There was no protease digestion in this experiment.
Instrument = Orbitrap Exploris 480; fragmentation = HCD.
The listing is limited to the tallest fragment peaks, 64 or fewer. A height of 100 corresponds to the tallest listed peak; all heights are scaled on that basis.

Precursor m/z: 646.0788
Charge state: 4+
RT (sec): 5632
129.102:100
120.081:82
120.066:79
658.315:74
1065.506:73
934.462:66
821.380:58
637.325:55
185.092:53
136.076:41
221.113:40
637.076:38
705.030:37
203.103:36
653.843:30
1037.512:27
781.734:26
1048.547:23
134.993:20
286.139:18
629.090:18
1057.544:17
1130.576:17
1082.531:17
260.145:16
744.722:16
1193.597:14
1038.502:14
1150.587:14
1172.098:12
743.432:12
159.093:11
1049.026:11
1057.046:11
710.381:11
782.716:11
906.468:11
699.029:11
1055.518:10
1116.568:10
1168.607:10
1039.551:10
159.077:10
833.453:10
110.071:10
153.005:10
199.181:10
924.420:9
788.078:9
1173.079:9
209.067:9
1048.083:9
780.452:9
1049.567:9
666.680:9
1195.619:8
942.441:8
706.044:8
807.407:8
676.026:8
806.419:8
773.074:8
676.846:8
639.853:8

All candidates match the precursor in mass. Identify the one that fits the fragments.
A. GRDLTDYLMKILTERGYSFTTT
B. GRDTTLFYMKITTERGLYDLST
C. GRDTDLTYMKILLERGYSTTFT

Which one? A, GRDLTDYLMKILTERGYSFTTT.

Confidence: 0.99
What each peak is:
- y1, 120.066
- immonium F, 120.081
- immonium Y, 136.076
- y2-H2O, 203.103
- y2, 221.113
- int. MK, 260.145
- b11++, 653.843
- b6, 658.315
- b17+++, 676.026
- b18+++, 705.030
- b12++, 710.381
- b7, 821.380
- a8, 906.468
- b8, 934.462
- a9, 1037.512
- b18++, 1057.046
- b18++ isotope, 1057.544
- b9, 1065.506
- b19++, 1130.576
- b20-H2O++, 1172.098
- b10, 1193.597